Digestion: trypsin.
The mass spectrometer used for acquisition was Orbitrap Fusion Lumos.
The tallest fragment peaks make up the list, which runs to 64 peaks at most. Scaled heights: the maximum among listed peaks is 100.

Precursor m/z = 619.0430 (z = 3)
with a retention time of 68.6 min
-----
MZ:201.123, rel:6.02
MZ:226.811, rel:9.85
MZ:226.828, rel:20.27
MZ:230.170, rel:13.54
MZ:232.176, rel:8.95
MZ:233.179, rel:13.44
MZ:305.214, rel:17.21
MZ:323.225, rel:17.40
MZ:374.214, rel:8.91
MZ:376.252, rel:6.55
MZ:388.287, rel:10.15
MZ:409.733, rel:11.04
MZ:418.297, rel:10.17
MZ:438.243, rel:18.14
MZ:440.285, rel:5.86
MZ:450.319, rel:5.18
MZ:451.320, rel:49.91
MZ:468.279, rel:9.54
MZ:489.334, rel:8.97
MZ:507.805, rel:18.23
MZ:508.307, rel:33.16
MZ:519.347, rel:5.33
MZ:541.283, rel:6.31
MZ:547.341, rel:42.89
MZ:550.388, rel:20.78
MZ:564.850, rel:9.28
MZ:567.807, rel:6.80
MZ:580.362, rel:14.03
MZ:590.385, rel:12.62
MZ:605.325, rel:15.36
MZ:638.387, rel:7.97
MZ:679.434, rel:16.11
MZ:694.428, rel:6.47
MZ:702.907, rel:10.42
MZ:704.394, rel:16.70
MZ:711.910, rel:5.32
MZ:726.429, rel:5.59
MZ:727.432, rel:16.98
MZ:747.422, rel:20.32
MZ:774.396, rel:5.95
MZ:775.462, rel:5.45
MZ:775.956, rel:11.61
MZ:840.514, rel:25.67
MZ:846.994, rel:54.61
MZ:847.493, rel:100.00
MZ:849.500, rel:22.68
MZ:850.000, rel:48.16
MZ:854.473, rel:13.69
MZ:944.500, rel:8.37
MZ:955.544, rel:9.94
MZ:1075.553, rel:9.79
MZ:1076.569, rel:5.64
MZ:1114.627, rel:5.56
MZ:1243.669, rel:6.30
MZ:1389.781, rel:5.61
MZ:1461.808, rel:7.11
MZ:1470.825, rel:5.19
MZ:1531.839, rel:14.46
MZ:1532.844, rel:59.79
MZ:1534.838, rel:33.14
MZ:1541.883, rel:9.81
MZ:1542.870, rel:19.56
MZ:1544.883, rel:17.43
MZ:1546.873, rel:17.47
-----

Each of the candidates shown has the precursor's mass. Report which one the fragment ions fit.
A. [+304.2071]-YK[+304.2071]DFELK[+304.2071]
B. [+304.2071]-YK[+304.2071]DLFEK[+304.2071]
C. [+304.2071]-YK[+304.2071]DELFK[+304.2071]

(B)
b and y ions that find a matching peak: 7 for A, 11 for B and 7 for C.

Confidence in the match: 99%
Peak labels: [(305.214, "cleaved tag"), (440.285, "a1"), (451.320, "y1"), (468.279, "b1"), (508.307, "b3^2"), (564.850, "b4^2"), (580.362, "y2"), (638.387, "b5^2"), (694.428, "y6^2"), (702.907, "b6^2"), (727.432, "y3"), (840.514, "y4"), (955.544, "y5")]